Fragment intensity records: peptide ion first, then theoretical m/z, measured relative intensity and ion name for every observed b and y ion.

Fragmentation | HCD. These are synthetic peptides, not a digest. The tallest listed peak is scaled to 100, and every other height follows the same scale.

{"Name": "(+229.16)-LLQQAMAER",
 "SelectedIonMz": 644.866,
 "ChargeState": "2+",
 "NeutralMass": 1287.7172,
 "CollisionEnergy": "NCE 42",
 "mass_to_charge": [175.119,304.162,343.254,375.199,456.338,506.239,577.276,584.397,705.335,712.456,783.493,833.393,914.533,946.477,985.570],
 "h": [100,7,75,10,53,9,13,54,12,41,35,13,11,25,5],
 "ann": ["y(1)","y(2)","b(1)","y(3)","b(2)","y(4)","y(5)","b(3)","y(6)","b(4)","b(5)","y(7)","b(6)","y(8)","b(7)"]}

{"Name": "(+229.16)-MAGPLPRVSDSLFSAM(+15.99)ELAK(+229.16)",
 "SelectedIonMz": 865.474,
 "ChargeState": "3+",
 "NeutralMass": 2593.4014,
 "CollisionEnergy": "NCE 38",
 "mass_to_charge": [361.211,376.276,432.248,447.313,476.784,489.269,560.397,569.834,627.347,627.852,670.863,689.440,699.406,727.405,800.940,836.475,879.974,907.512,994.544,1018.013,1074.555,1253.687,1254.697,1600.872],
 "h": [35,69,18,53,15,17,39,3,100,52,8,23,37,14,21,7,18,5,6,4,4,6,4,3],
 "ann": ["b(1)","y(1)","b(2)","y(2)","b(7)++","b(3)","y(3)","b(9)++","b(10)++","y(9)++","b(11)++","y(4)","b(5)","b(12)++","b(13)++","y(5)","b(15)++","y(6)","y(7)","b(17)++","b(18)++","b(10)","y(9)","b(13)"]}

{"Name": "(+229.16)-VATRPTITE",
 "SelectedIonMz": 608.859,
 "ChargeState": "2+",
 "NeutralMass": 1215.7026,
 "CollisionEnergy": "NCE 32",
 "mass_to_charge": [148.060,249.108,329.216,329.239,362.192,377.742,400.276,428.266,484.808,501.323,535.332,560.293,657.424,716.394,817.441,855.525,888.479,968.609,1069.657],
 "h": [14,65,18,38,5,1,19,18,29,12,100,28,23,5,14,1,67,6,2],
 "ann": ["y(1)","y(2)","b(4)++","b(1)","y(3)","b(5)++","b(2)","b(6)++","b(7)++","b(3)","b(8)++","y(5)","b(4)","y(6)","y(7)","b(6)","y(8)","b(7)","b(8)"]}

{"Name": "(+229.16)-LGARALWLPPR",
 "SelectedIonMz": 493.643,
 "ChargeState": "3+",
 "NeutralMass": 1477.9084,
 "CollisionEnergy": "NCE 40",
 "mass_to_charge": [175.119,185.116,241.658,272.172,314.211,343.254,349.729,369.224,400.276,406.271,471.313,482.309,499.311,504.809,540.327,555.853,568.838,604.379,652.906,668.388,781.472,811.535,852.509,997.614,1110.698],
 "h": [66,8,1,21,44,13,8,91,11,23,17,48,100,1,3,94,20,10,12,42,13,3,15,7,3],
 "ann": ["y(1)","y(3)++","y(4)++","y(2)","b(4)++","b(1)","b(5)++","y(3)","b(2)","b(6)++","b(3)","y(4)","b(7)++","y(8)++","y(9)++","b(8)++","y(10)++","b(9)++","b(10)++","y(5)","y(6)","b(6)","y(7)","b(7)","b(8)"]}

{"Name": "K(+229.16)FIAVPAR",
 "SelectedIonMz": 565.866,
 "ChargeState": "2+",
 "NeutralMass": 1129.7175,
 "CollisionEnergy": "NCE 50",
 "mass_to_charge": [175.119,246.156,343.209,442.277,505.334,513.314,618.418,626.398,689.455,773.467,788.523],
 "h": [100,4,30,9,100,5,53,5,29,3,3],
 "ann": ["y(1)","y(2)","y(3)","y(4)","b(2)","y(5)","b(3)","y(6)","b(4)","y(7)","b(5)"]}

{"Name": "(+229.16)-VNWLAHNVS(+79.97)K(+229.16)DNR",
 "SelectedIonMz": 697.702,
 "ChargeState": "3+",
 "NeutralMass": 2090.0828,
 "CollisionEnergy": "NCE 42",
 "mass_to_charge": [175.119,289.162,329.239,381.227,404.189,443.282,475.774,532.796,582.330,629.361,675.330,742.445,761.447,813.482,950.541,1064.584],
 "h": [36,100,26,3,3,41,5,7,3,47,3,34,2,39,4,2],
 "ann": ["y(1)","y(2)","b(1)","y(4)++","y(3)","b(2)","b(6)++","b(7)++","b(8)++","b(3)","y(9)++","b(4)","y(4)","b(5)","b(6)","b(7)"]}

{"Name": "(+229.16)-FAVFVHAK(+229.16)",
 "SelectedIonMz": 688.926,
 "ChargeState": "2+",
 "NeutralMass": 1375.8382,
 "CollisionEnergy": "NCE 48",
 "mass_to_charge": [376.276,377.239,447.313,448.276,547.344,584.372,683.440,694.413,793.481,830.509],
 "h": [39,73,39,100,72,19,4,34,8,2],
 "ann": ["y(1)","b(1)","y(2)","b(2)","b(3)","y(3)","y(4)","b(4)","b(5)","y(5)"]}

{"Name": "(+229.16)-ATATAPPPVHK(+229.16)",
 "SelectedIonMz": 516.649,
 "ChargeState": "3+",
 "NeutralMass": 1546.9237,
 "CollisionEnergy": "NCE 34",
 "mass_to_charge": [257.171,301.207,355.232,376.276,402.255,403.758,452.284,473.292,513.335,574.340,612.403,645.377,709.456,806.509,903.561],
 "h": [18,3,11,26,4,38,24,10,45,40,15,100,53,31,3],
 "ann": ["y(2)++","b(1)","y(4)++","y(1)","b(2)","y(5)++","y(6)++","b(3)","y(2)","b(4)","y(3)","b(5)","y(4)","y(5)","y(6)"]}

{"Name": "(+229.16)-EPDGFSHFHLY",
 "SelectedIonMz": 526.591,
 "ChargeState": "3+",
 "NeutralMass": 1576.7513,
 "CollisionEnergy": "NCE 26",
 "mass_to_charge": [182.081,295.165,358.679,359.213,402.195,432.224,475.730,500.240,504.240,571.292,573.775,579.293,610.280,628.314,642.304,698.846,716.352,775.382,803.383,862.414,950.452,999.473,1007.473,1146.542],
 "h": [11,12,5,6,7,4,2,14,17,25,19,6,3,65,100,16,8,12,12,10,1,3,2,9],
 "ann": ["y(1)","y(2)","y(5)++","b(1)","y(6)++","y(3)","y(7)++","b(7)++","y(8)++","b(3)","b(8)++","y(4)","y(10)++","b(4)","b(9)++","b(10)++","y(5)","b(5)","y(6)","b(6)","y(7)","b(7)","y(8)","b(8)"]}

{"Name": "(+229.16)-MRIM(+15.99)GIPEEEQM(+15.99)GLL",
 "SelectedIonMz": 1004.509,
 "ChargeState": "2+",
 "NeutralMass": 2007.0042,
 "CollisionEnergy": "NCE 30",
 "mass_to_charge": [132.102,245.186,302.207,361.211,449.243,517.312,577.301,587.320,630.396,651.841,716.362,777.431,780.392,834.453,853.909,882.420,938.962,947.537,1061.482,1173.632,1302.675,1431.717,1559.776],
 "h": [3,8,3,7,8,10,8,12,7,21,42,10,100,7,47,85,36,89,27,8,11,14,7],
 "ann": ["y(1)","y(2)","y(3)","b(1)","y(4)","b(2)","y(5)","b(8)++","b(3)","b(9)++","b(10)++","b(4)","b(11)++","b(5)","b(12)++","b(13)++","b(14)++","b(6)","y(9)","b(8)","b(9)","b(10)","b(11)"]}

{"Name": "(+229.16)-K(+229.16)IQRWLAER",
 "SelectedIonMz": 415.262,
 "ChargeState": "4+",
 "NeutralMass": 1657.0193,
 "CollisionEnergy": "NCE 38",
 "mass_to_charge": [175.119,294.218,304.162,328.895,350.760,375.199,390.922,414.789,428.617,452.296,479.764,488.283,492.840,495.310,536.307,585.879,587.428,642.421,674.362],
 "h": [100,30,14,20,31,71,8,38,10,9,7,56,5,24,12,5,3,6,45],
 "ann": ["y(1)","b(1)++","y(2)","b(4)+++","b(2)++","y(3)","b(5)+++","b(3)++","b(6)+++","b(7)+++","y(7)++","y(4)","b(4)++","b(8)+++","y(8)++","b(5)++","b(1)","b(6)++","y(5)"]}

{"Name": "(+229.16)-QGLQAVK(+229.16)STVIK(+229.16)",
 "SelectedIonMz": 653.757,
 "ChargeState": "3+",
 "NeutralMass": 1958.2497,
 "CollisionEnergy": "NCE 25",
 "mass_to_charge": [358.229,376.276,415.250,489.360,528.334,567.387,588.428,592.382,616.921,635.898,656.393,686.422,716.469,727.430,735.956,773.011,776.508,792.498,801.521,826.498,1133.766],
 "h": [44,45,6,58,23,38,22,83,23,52,18,56,28,19,88,15,46,68,100,21,10],
 "ann": ["b(1)","y(1)","b(2)","y(2)","b(3)","y(6)++","y(3)","b(7)++","y(7)++","b(8)++","b(4)","b(9)++","y(9)++","b(5)","b(10)++","y(10)++","y(5)","b(11)++","y(11)++","b(6)","y(6)"]}